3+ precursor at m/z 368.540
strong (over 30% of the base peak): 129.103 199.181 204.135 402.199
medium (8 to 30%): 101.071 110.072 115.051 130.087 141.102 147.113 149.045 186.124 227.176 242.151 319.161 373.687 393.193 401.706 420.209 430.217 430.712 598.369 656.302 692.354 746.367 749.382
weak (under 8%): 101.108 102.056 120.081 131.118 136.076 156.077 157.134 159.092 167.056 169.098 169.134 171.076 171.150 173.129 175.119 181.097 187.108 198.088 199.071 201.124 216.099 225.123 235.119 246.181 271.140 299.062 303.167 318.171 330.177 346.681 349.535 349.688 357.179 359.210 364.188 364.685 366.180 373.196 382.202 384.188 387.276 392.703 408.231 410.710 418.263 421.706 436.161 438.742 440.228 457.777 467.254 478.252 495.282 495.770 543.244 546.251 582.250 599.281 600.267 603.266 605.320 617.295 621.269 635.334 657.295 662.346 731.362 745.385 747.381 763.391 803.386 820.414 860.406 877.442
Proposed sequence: LIQSK[GG]TDGK [almost certain, 99%]
PTMs: a diglycine remnant of ubiquitin on K5; Molecular formula: C46H82N14O17; Matched intensity: 58%; Precursor neutral mass: 1102.598 Da
Assignments: {"147.113": "y_1", "204.135": "y_2", "319.161": "y_3", "420.209": "y_4", "662.346": "y_5", "749.382": "y_6", "877.442": "y_7", "495.770": "y_8++", "227.176": "b_2", "129.103": "y_1-H2O", "130.087": "y_1-NH3", "186.124": "y_2-H2O", "187.108": "y_2-NH3", "402.199": "y_4-H2O", "731.362": "y_6-H2O", "860.406": "y_7-NH3", "430.217": "y_7-H2O++", "430.712": "y_7-NH3++", "199.181": "a_2", "198.088": "QS-H2O internal", "216.099": "QS internal", "242.151": "IQ internal", "330.177": "SK[GG] internal", "546.251": "SK[GG]TD internal", "101.071": "Imm-Q", "101.108": "Imm-K"}

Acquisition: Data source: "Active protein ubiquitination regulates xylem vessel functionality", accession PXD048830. Sample source (organism): Arabidopsis thaliana. Arabidopsis seedlings carrying inducible VND7-VP16-GR, vector control, and seiv6 or seiv9 suppressor mutants were treated with dexamethasone or DMSO for 6 h. Ubiquitinated peptides were enriched and profiled to see how VND7 induction changes ubiquitination and how seiv mutations disturb it. Experimental condition: material: seedling; treatment: dexamethasone (DEX); dose: 10 uM; time: 6 h; medium: Murashige and Skoog medium; extract: ubiquitin remnant (K-ε-GG) peptide immunoprecipitation. Protease for the digest: trypsin. Instrument: Q Exactive Plus (fragmentation by HCD).